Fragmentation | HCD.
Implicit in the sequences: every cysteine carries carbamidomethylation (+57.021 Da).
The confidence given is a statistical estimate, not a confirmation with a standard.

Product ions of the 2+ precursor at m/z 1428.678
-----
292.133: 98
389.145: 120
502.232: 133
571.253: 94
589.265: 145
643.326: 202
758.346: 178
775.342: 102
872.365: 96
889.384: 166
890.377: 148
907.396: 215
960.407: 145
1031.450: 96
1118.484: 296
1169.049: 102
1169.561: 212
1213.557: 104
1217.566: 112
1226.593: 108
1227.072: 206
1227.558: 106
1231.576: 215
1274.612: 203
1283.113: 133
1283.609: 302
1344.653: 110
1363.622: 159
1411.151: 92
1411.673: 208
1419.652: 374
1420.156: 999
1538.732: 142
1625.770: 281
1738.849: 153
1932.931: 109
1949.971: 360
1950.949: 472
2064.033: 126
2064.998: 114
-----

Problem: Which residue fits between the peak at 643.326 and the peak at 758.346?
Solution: Difference 115.020, in line with aspartate (D) (residue mass 115.027).

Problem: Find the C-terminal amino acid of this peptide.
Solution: Residue: leucine or isoleucine (L/I).

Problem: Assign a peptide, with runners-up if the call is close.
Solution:
* EGYGLSWNPNLSGHLLSASDDHTICL, 0.99

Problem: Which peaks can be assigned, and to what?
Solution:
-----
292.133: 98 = y2
389.145: 120 = b4-H2O
502.232: 133 = b5-H2O
571.253: 94 = ?
589.265: 145 = b6-H2O
643.326: 202 = y5
758.346: 178 = y6
775.342: 102 = b7-H2O
872.365: 96 = ?
889.384: 166 = b8-H2O
890.377: 148 = b8-NH3
907.396: 215 = b8
960.407: 145 = y8
1031.450: 96 = y9
1118.484: 296 = b10
1169.049: 102 = y21 2+
1169.561: 212 = ?
1213.557: 104 = b11-H2O
1217.566: 112 = b23-H2O 2+
1226.593: 108 = ?
1227.072: 206 = ?
1227.558: 106 = ?
1231.576: 215 = b11
1274.612: 203 = b24-NH3 2+
1283.113: 133 = b24 2+
1283.609: 302 = b24 2+ M+1
1344.653: 110 = y12
1363.622: 159 = ?
1411.151: 92 = ?
1411.673: 208 = ?
1419.652: 374 = parent-H2O 2+
1420.156: 999 = parent-NH3 2+
1538.732: 142 = y14
1625.770: 281 = b15
1738.849: 153 = b16
1932.931: 109 = y18-NH3
1949.971: 360 = y18
1950.949: 472 = ?
2064.033: 126 = ?
2064.998: 114 = ?
-----

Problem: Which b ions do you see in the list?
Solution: b8, b10, b11, b15, b16 and b24.